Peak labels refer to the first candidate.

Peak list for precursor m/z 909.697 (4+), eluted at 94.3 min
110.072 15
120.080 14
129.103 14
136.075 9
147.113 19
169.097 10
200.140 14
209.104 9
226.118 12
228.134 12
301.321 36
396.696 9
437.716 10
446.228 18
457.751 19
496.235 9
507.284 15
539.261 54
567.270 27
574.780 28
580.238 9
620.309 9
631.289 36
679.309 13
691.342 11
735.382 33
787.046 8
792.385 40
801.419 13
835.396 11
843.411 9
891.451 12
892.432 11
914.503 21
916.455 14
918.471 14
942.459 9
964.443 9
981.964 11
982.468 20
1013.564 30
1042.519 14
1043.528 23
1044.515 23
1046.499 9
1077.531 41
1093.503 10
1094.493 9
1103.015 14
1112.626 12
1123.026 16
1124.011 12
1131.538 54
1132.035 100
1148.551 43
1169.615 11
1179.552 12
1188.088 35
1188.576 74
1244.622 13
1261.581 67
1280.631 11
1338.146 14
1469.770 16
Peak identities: 147.113: y1; 620.309: y5; 691.342: y6; 916.455: y15(2+); 981.964: y16(2+); 1103.015: y18(2+); 1131.538: y19(2+); 1188.088: y20(2+); 1244.622: y21(2+); 228.134: b2; 496.235: b4; 567.270: b5; 792.385: b7; 396.696: b7(2+); 891.451: b8; 446.228: b8(2+); 1077.531: b10; 539.261: b10(2+); 1148.551: b11; 574.780: b11(2+); 982.468: b26(3+); 129.103: y1-H2O; 1094.493: y18-NH3(2+); 1123.026: y19-NH3(2+); 1179.552: y20-NH3(2+); 437.716: b8-NH3(2+); 200.140: a2; 169.097: internal AP; 209.104: internal HA; 226.118: internal PQ; 110.072: Imm-H; 120.080: Imm-F; 136.075: Imm-Y; 1132.035: y19(2+) M+1
Rank 1: NLMHAPQVADAILGNQMFTHYDRAHIAQLCEK - 0.90
Modifications: none; Calculated mass: 3634.7595 Da; Backbone bonds with an ion: 15 of 31; Specificity: one end was not made by the enzyme

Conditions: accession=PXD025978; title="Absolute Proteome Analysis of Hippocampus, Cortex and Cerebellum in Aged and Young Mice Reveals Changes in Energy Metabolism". Taxon: Mus musculus. Sample details: strain: C57BL/10J; extract: SDS lysate, MED FASP LysC and trypsin digest. The sample was digested using trypsin. Spectra were acquired by HCD fragmentation; the instrument was Q Exactive HF.